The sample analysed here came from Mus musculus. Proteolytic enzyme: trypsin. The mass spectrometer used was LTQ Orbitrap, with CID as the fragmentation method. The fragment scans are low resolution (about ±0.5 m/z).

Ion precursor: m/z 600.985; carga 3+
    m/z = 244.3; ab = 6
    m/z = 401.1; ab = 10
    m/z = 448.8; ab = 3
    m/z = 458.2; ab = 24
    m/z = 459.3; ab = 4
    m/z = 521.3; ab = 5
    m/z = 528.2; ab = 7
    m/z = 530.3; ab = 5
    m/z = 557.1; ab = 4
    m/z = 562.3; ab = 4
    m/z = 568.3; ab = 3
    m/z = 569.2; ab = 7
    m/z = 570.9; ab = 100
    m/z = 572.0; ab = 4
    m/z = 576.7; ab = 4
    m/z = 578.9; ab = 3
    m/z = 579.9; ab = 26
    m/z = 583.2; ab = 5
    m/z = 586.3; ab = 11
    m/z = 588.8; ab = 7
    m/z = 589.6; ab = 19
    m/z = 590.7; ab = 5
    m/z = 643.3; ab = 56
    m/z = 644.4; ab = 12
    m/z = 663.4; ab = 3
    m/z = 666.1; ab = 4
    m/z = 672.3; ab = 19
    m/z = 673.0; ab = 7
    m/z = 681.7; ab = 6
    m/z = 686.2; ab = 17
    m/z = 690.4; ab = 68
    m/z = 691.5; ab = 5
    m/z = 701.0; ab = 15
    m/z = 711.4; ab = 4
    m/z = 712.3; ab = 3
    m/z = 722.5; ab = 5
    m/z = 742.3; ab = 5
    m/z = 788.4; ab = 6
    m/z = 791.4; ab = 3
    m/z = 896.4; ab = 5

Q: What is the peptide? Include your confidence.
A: DSGKVTTVVATVGQGPER [99%]

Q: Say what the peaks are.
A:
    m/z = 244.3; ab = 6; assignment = unassigned
    m/z = 401.1; ab = 10; assignment = y3
    m/z = 448.8; ab = 3; assignment = unassigned
    m/z = 458.2; ab = 24; assignment = y4
    m/z = 459.3; ab = 4; assignment = y4 isotope
    m/z = 521.3; ab = 5; assignment = b11-H2O++
    m/z = 528.2; ab = 7; assignment = unassigned
    m/z = 530.3; ab = 5; assignment = b11++
    m/z = 557.1; ab = 4; assignment = unassigned
    m/z = 562.3; ab = 4; assignment = unassigned
    m/z = 568.3; ab = 3; assignment = y5-H2O
    m/z = 569.2; ab = 7; assignment = y5-NH3
    m/z = 570.9; ab = 100; assignment = b12-H2O++
    m/z = 572.0; ab = 4; assignment = unassigned
    m/z = 576.7; ab = 4; assignment = unassigned
    m/z = 578.9; ab = 3; assignment = unassigned
    m/z = 579.9; ab = 26; assignment = b12++
    m/z = 583.2; ab = 5; assignment = unassigned
    m/z = 586.3; ab = 11; assignment = y5
    m/z = 588.8; ab = 7; assignment = unassigned
    m/z = 589.6; ab = 19; assignment = unassigned
    m/z = 590.7; ab = 5; assignment = unassigned
    m/z = 643.3; ab = 56; assignment = y6
    m/z = 644.4; ab = 12; assignment = y6 isotope
    m/z = 663.4; ab = 3; assignment = unassigned
    m/z = 666.1; ab = 4; assignment = unassigned
    m/z = 672.3; ab = 19; assignment = b14++ or b7-NH3
    m/z = 673.0; ab = 7; assignment = unassigned
    m/z = 681.7; ab = 6; assignment = unassigned
    m/z = 686.2; ab = 17; assignment = unassigned
    m/z = 690.4; ab = 68; assignment = unassigned
    m/z = 691.5; ab = 5; assignment = unassigned
    m/z = 701.0; ab = 15; assignment = b15++
    m/z = 711.4; ab = 4; assignment = unassigned
    m/z = 712.3; ab = 3; assignment = unassigned
    m/z = 722.5; ab = 5; assignment = unassigned
    m/z = 742.3; ab = 5; assignment = y7
    m/z = 788.4; ab = 6; assignment = b8
    m/z = 791.4; ab = 3; assignment = unassigned
    m/z = 896.4; ab = 5; assignment = y9-H2O

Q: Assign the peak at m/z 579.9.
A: m/z 579.9 corresponds to b12++, i.e. the first 12 residues (DSGKVTTVVATV), charge 2+.

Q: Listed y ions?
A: y3, y4, y5, y6 and y7.